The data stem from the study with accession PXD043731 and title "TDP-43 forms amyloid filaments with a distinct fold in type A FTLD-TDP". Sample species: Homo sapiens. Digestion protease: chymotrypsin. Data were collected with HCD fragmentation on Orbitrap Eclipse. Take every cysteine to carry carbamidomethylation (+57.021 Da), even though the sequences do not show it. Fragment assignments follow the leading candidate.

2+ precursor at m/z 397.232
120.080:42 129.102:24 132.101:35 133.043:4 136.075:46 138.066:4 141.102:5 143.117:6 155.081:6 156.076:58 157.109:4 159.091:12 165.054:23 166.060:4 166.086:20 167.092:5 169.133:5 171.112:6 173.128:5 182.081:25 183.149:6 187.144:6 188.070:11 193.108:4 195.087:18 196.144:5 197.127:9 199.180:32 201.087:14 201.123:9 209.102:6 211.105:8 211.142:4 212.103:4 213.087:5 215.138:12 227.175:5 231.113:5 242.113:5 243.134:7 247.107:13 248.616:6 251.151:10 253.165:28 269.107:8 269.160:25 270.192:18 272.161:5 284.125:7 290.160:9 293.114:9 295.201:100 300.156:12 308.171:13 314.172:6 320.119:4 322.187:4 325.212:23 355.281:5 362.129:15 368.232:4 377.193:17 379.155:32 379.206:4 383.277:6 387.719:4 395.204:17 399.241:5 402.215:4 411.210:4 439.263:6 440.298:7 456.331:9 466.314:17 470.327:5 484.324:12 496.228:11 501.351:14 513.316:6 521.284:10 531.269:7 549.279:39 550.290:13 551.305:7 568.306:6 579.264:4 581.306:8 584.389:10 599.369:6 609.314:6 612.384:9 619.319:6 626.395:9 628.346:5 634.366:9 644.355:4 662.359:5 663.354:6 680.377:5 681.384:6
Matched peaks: y1 +L = 132.101, y6 = 599.369, b2 +HG = 195.087, b3 +I = 308.171, b4 +S = 395.204, b6 +PG = 549.279, b7 +L = 662.359, y2-H2O = 227.175, b3-H2O = 290.160, b4-H2O = 377.193, b6-H2O = 531.269, b7-H2O = 644.355, a2 = 167.092, a6 = 521.284, a7 = 634.366
Sequence: HGISPGLL
ID confidence: 90%
Mods: none
Intensity explained: 17%
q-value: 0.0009
Source protein: Zinc finger and BTB domain-containing protein 4 (ZBTB4, Q9P1Z0)
Residues: 388-395
Species: Homo sapiens
Observed mass: 792.449 Da